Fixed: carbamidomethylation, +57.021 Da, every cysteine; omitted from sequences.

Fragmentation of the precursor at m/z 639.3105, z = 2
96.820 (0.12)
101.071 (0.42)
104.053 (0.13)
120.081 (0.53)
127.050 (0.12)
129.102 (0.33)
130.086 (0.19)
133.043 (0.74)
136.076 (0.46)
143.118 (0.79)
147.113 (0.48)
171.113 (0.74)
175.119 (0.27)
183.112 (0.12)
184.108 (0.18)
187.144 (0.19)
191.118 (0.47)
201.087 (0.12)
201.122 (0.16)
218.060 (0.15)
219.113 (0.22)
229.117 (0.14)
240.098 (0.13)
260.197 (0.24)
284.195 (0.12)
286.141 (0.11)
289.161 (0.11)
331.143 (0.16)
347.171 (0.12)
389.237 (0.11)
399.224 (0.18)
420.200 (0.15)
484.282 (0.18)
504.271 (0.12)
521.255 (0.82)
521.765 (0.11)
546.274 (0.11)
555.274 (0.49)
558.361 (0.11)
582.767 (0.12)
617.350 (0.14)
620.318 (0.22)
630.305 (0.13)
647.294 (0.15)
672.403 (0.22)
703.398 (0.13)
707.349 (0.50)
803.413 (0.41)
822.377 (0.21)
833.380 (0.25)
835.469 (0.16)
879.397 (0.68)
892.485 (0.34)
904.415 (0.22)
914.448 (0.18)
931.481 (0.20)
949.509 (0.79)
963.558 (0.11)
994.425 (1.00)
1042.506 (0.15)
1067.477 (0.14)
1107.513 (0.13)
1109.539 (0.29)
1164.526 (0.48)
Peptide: IGLDGDSVTMNR
Confidence: 0.99
PTMs: none | Calculated monoisotopic mass: 1276.6082 Da | Explained intensity: 39% | Backbone bonds with an ion: 11 of 11 | Cleavage: one end was not made by the enzyme | Order taken from the database: none
Assignments:
104.05,imm. M
143.12,a_2
171.11,b_2
175.12,y_1
284.20,b_3
286.14,GLD internal
289.16,y_2
399.22,b_4
420.20,y_3
521.26,y_4
582.77,y_11++
620.32,y_5
630.31,prec-H2O++
707.35,y_6
822.38,y_7
879.40,y_8
994.43,y_9
1107.51,y_10
1164.53,y_11

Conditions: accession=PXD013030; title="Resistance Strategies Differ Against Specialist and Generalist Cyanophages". Digestion was done with trypsin. Spectra were acquired by HCD fragmentation; the instrument was Q Exactive.